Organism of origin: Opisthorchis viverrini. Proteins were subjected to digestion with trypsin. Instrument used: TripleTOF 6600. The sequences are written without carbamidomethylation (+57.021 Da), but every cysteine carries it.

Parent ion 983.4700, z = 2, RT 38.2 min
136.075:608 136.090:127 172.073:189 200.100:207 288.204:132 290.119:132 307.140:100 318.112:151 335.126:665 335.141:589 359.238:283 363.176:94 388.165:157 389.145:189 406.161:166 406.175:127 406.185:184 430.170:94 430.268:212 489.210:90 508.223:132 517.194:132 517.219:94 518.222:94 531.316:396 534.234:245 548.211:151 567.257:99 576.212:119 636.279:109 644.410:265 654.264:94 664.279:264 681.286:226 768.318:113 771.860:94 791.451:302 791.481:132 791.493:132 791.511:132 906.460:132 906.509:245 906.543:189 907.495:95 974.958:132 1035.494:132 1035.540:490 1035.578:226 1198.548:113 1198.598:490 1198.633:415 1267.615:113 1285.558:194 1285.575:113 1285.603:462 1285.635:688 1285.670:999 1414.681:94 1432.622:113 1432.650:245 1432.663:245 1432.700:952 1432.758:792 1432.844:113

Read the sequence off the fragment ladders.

The precursor has m/z 983.4700 and charge 2+, which gives a neutral mass of 1964.925 Da.

y series | from C-terminus | start H2O + H+ (19.018):
y2 288.204: +269.186 = a gap that fits L/I + R (order open)
y3 359.238: +71.034 = A
y4 430.268: +71.030 = A
y5 531.316: +101.048 = T
y6 644.410: +113.094 = L/I
y7 791.481: +147.071 = F
y8 906.509: +115.028 = D
y9 1035.540: +129.031 = E
y10 1198.598: +163.058 = Y
y11 1285.635: +87.037 = S
y12 1432.700: +147.065 = F
Beyond the last y ion, up to the whole peptide (MH+): 533.23 = an unresolved gap

b series from the N-terminal end, starting value H+ (1.007):
b2 172.073: +171.066 = a gap that fits G + N (order open)
b3 335.141: +163.068 = Y
b4 406.175: +71.034 = A
b5 534.234: +128.059 = Q
b6 681.286: +147.052 = F
b7 768.318: +87.032 = S

Result: {171.066}YAQFSYEDFLTAA{269.186}, incomplete where a mass is shown. Any L could be I.

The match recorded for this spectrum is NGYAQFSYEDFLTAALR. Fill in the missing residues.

The gap of 171.066 is NG, calculated 171.064.
The gap of 269.186 is LR, calculated 269.185.
Calculated mass 1964.927 Da; observed 1964.925 Da.

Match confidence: 0.99
Identified fragments: 136.075: imm(Y); 172.073: b2; 200.100: AQ internal; 288.204: y2; 307.140: a3; 318.112: b3-NH3; 335.141: b3; 359.238: y3; 388.165: b4-H2O; 389.145: b4-NH3; 406.175: b4; 430.268: y4; 517.194: b5-NH3; 531.316: y5; 534.234: b5; 644.410: y6; 664.279: b6-NH3; 681.286: b6; 768.318: b7; 771.860: y13-H2O^2; 791.481: y7; 906.509: y8; 974.958: precursor-NH3^2; 1035.540: y9; 1198.598: y10; 1267.615: y11-H2O; 1285.635: y11; 1414.681: y12-H2O; 1432.700: y12